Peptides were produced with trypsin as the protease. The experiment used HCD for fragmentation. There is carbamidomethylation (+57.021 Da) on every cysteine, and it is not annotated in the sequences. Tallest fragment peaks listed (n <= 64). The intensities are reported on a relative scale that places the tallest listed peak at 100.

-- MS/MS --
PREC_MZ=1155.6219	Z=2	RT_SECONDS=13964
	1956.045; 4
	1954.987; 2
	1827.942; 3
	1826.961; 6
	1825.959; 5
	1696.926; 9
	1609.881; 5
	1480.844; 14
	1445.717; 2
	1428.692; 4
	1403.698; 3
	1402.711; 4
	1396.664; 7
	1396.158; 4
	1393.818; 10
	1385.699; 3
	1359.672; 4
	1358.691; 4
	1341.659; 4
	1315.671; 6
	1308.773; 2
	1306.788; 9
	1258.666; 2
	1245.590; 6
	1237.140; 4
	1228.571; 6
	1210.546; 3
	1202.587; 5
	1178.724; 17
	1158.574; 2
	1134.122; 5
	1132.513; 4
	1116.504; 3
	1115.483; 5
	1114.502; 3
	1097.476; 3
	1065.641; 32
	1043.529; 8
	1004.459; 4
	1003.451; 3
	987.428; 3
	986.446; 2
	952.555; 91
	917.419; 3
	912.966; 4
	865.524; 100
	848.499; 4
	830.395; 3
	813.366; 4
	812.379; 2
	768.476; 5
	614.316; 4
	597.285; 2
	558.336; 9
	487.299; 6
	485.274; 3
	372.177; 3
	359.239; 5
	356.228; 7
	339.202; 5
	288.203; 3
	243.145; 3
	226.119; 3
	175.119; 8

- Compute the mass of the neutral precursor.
  That works out to 2309.229 Da: (m/z − 1.00728) × 2.

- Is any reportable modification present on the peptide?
  Modified: yes (carbamylation on the N-terminus).

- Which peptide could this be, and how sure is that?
  1. (+43.01)-KALEESESSQLISPPLAQAIR	0.99

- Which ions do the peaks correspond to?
  865.524 (y8), 952.555 (y9), 1065.641 (y10), 1178.724 (y11), 1480.844 (y14), 1393.818 (y13), 1696.926 (y16), 558.336 (y5), 1306.788 (y12), 175.119 (y1), 356.228 (b3), 1826.961 (y17 iso1), 1245.590 (b11), 487.299 (y4), 1228.571 (b11-NH3), 339.202 (b3-NH3), 768.476 (y7), 1115.483 (b10-NH3), 359.239 (y3), 1609.881 (y15), 1825.959 (y17), 614.316 (b5), 1358.691 (b12), 848.499 (y8-NH3), 1341.659 (b12-NH3), 1132.513 (b10), 1004.459 (b9), 813.366 (b7-NH3), 1428.692 (b13-NH3), 243.145 (b2), 485.274 (b4), 288.203 (y2), 917.419 (b8), 372.177 (int LEE), 226.119 (b2-NH3), 830.395 (b7), 987.428 (b9-NH3), 1114.502 (b10-H2O), 1445.717 (b13), 1954.987 (y18), 986.446 (b9-H2O), 597.285 (b5-NH3), 812.379 (b7-H2O)

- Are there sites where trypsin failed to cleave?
  Cleavage did not occur after K1; the total is 1.

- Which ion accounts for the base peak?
  You are looking at y8 at m/z 865.524, which corresponds to the last 8 residues (PPLAQAIR), charge 1+.

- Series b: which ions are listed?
  b2, b3, b4, b5, b7, b8, b9, b10, b11, b12 and b13.